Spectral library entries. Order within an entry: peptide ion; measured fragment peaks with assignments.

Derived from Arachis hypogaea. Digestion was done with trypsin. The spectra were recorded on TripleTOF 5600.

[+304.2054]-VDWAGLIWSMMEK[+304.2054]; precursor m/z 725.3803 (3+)
1245.671  248 [b8]
1185.651  329
1134.714  344
1115.553  284 [y6]
1059.607  376 [b7]
946.540  620 [b6]
946.500  485
929.468  235 [y5]
918.530  408 [a6]
879.554  430
834.460  277
833.468  955
833.440  201 [b5]
833.409  675
832.452  276
776.420  409 [b4]
718.311  205
712.404  329
711.419  331
711.390  201 [y3]
705.396  528 [b3]
705.363  284
659.329  248
622.399  280
603.343  237
580.373  425
580.350  284 [y2]
564.410  347
543.306  201
519.313  725 [b2]
519.295  526
451.335  381
451.316  999 [y1]
451.290  190
404.285  500 [b1]
404.269  545
372.200  202
362.227  190
344.166  289
330.196  203
324.159  202
305.205  329
302.101  428
270.163  238
259.102  334
259.084  331
255.082  440
253.085  282
246.136  311
244.088  331
221.196  237
219.192  618
215.128  325
203.186  331
201.183  670
187.106  235
185.094  300
163.104  503
159.093  969 [Imm-W]
143.107  235
139.084  235
136.075  477
132.081  237
130.068  565
Confidence: 0.99

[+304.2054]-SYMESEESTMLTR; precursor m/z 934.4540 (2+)
1868.316  267
1698.930  228
1639.888  187
1476.640  720 [y12]
1461.680  174
1392.736  204
1348.590  244 [b9]
1320.731  174
1313.587  659 [y11]
1229.503  165
1183.534  320
1182.573  330
1182.493  246
1181.629  244
1164.520  204 [y10-H2O]
1161.505  214
1082.574  392
1053.499  999 [y9]
1017.489  217
931.516  244
925.958  326
925.508  297
925.446  259 [p-H2O++]
902.061  255
901.543  248
900.528  208
899.980  165
890.535  298
873.440  214
849.468  432
837.403  244 [y7]
815.401  339 [b4]
807.458  175
793.369  167
708.368  517 [y6]
687.387  371
686.354  204 [b3]
656.335  185
649.354  297
626.327  174
567.340  411
555.306  326 [b2]
527.304  164 [a2]
451.316  289
434.255  206
404.284  204
392.248  642 [b1]
374.235  299
323.220  164
312.173  174
305.214  329 [intact tag]
255.085  371
219.195  373
203.182  301
202.190  215
201.183  621
175.116  330 [y1]
163.104  369
161.109  291
160.087  259
147.111  287
145.105  296
143.102  580
141.096  411
Confidence: 0.99

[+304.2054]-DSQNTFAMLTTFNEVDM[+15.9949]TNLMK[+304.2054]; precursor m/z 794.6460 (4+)
1199.562  252 [b8]
1171.604  218
1168.644  189
1068.562  181
1068.530  666 [b7]
1068.493  199
997.480  365 [b6]
941.535  203
940.612  179
940.562  491
910.521  214 [y5]
850.452  220
850.414  181 [b5]
832.409  305 [b5-H2O]
832.403  401
749.390  180
749.363  181 [b4]
689.402  165
660.350  201
646.417  216
646.309  175
636.347  242 [y8++]
635.321  416 [b3]
582.377  198
582.352  220 [y2]
564.396  161
562.323  171
533.335  182
522.363  239
490.254  292
476.249  163
451.314  999 [y1]
425.713  254
420.231  344 [b1]
418.299  197
391.167  179
385.176  217
383.159  162
381.162  163
379.155  305
376.243  182
346.150  223
343.161  184 [int(NEV)]
323.185  197
305.205  236
259.090  272
255.087  290
246.149  197
221.127  252
219.195  490
203.187  197
201.186  602
191.107  219
188.108  209
185.087  216
175.124  197
163.108  343
160.086  254
145.107  361
141.100  271
136.077  253
132.082  199
131.092  289
110.073  271
Confidence: 0.95
Not ruled out: [+304.2054]-DSQNTFAM[+15.9949]LTTFNEVDMTNLMK[+304.2054] (0.05)